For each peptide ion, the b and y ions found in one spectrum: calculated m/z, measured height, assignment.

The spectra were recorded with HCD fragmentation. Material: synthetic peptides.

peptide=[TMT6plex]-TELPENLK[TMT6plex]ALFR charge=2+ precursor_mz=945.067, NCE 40
175.119 230 y1
322.187 50 y2
331.218 280 b1
435.271 40 y3
460.260 999 b2
506.309 70 y4
573.345 290 b3
658.898 60 y9++
670.397 30 b4
692.416 70 b8++
715.440 30 y10++
727.935 60 b9++
784.477 50 b10++
799.440 40 b5
863.566 60 y5
913.483 70 b6
976.651 30 y6
1026.567 40 b7
1090.693 120 y7
1219.736 60 y8
1316.789 410 y9
1383.825 30 b8
1429.873 100 y10
1558.915 80 y11

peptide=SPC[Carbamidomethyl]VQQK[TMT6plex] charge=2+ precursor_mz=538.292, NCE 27
345.123 340 b3
376.276 549 y1
444.191 500 b4
446.250 240 y5++
494.776 569 y6++
504.334 589 y2
632.393 999 y3
731.461 340 y4
891.492 250 y5

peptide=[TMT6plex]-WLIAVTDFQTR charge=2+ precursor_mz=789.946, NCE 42
175.119 569 y1
276.167 120 y2
404.225 80 y3
416.250 959 b1
529.334 699 b2
551.294 999 y4
642.418 390 b3
666.321 50 y5
713.455 380 b4
767.368 50 y6
812.523 80 b5
866.437 50 y7
913.571 20 b6
937.474 130 y8
1028.598 100 b7
1050.558 110 y9
1163.642 110 y10

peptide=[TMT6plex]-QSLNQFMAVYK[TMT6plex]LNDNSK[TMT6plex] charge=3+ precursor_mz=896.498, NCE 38
120.081 190 imm F
358.229 889 b1
376.276 350 y1
445.261 539 b2
463.308 270 y2
558.345 380 b3
577.351 999 y3
638.885 250 y7++
672.388 440 b4
692.378 230 y4
720.417 400 y8++
769.951 180 y9++
800.446 629 b5
805.469 160 y10++
806.421 589 y5
870.990 270 y11++
884.995 390 b11++
919.505 629 y6
941.537 110 b12++
944.524 130 y12++
947.515 360 b6
1008.553 90 y13++
1056.072 280 b14++
1065.575 100 y14++
1078.555 210 b7
1122.117 50 y15++
1149.592 300 b8
1165.633 180 y16++
1248.661 240 b9
1276.763 120 y7
1439.826 150 y8

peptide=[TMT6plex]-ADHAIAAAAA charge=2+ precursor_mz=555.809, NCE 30
161.092 40 y2
232.129 20 y3
369.211 390 b5++
404.729 999 b6++
416.234 20 b2
440.248 979 b7++
475.766 390 b8++
511.285 60 b9++
553.293 40 b3
624.330 100 b4
737.414 50 b5
808.451 30 b6
879.489 20 b7
950.526 10 b8

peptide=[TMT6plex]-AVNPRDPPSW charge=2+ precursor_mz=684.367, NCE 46
205.097 90 y1
292.129 270 y2
301.207 589 b1
384.240 140 b5++
389.182 300 y3
400.276 539 b2
441.753 220 b6++
486.235 490 y4
514.319 999 b3
611.371 70 b4
757.363 10 y6
767.473 30 b5
854.416 70 y7
882.500 30 b6
968.458 20 y8
1067.527 20 y9

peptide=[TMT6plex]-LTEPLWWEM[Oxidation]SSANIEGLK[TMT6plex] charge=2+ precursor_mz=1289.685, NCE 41
343.254 769 b1
376.276 609 y1
444.302 519 b2
489.360 150 y2
546.381 639 y3
573.345 999 b3
670.397 320 b4
675.424 330 y4
783.481 440 b5
788.508 100 y5
902.551 100 y6
969.561 240 b6
973.588 110 y7
1060.620 50 y8
1147.652 40 y9
1155.640 50 b7
1284.683 50 b8

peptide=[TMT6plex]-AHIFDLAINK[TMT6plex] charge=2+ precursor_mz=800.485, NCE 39
301.207 629 b1
376.276 430 y1
407.226 60 b5++
438.266 999 b2
463.768 10 b6++
490.319 430 y2
551.350 360 b3
603.403 230 y3
650.385 20 y9++
674.440 200 y4
698.419 110 b4
787.524 240 y5
813.446 460 b5
902.551 100 y6
926.530 130 b6
997.567 130 b7
1049.619 180 y7
1110.651 40 b8
1162.703 50 y8
1224.694 20 b9
1299.762 20 y9

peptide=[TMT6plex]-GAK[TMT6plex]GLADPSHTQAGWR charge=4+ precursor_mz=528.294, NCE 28
175.119 10 y1
418.220 20 y3
428.215 70 y7++
443.300 20 b5++
464.938 40 b10+++
471.731 20 y8++
478.818 10 b6++
489.257 40 y4
498.621 50 b11+++
520.257 450 y9++
536.332 999 b7++
541.307 20 b12+++
564.986 10 b13+++
583.993 10 b14+++
584.858 10 b8++
617.315 50 y5
628.374 110 b9++
718.363 80 y6

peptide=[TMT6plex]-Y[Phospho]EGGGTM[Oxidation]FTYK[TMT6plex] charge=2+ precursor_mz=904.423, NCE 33
376.276 999 y1
473.200 519 b1
539.339 619 y2
602.242 490 b2
640.387 380 y3
659.264 180 b3
716.285 170 b4
773.307 170 b5
787.455 270 y4
874.355 100 b6
934.491 40 y5
1021.390 60 b7
1035.538 30 y6
1092.560 20 y7
1149.581 40 y8
1168.458 40 b8
1206.603 110 y9
1335.645 60 y10
1432.569 40 b10

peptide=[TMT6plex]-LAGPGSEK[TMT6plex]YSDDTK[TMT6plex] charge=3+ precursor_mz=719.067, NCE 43
343.254 999 b1
376.276 320 y1
414.291 529 b2
471.313 300 b3
477.323 749 y2
568.366 10 b4
592.350 270 y3
599.863 40 b8++
625.387 50 b5
657.869 40 y7++
681.395 20 b9++
707.377 80 y4
712.419 50 b6
722.390 10 y8++
765.906 20 y9++
782.425 60 b11++
794.409 170 y5
839.938 70 b12++
841.462 80 b7
842.943 50 y11++
871.454 70 y12++
906.973 50 y13++
957.473 110 y6